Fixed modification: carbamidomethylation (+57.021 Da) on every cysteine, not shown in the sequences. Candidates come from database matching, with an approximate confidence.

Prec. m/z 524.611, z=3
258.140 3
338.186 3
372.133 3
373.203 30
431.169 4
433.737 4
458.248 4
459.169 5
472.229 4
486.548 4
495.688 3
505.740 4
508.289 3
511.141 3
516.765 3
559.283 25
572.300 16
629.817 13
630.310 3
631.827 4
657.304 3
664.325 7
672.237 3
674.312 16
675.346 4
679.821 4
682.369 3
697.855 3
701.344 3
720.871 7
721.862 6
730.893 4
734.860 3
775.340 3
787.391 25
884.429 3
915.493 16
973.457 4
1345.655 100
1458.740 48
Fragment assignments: 258.140 = y2-H2O, 373.203 = y3, 458.248 = y7++, 559.283 = y4, 572.300 = y9++, 629.817 = y10++, 664.325 = y11-H2O++, 674.312 = y5, 720.871 = y12-H2O++, 787.391 = y6, 915.493 = y7, 1345.655 = y11, 1458.740 = y12
Candidate: LLSDLDKLDWPEK - 0.99
Chemical formula: C72H114N16O23 | Calculated monoisotopic mass: 1570.8243 Da | Bonds covered: 9 of 12 | Precursor neutral mass: 1570.811 Da

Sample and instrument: Digested with trypsin.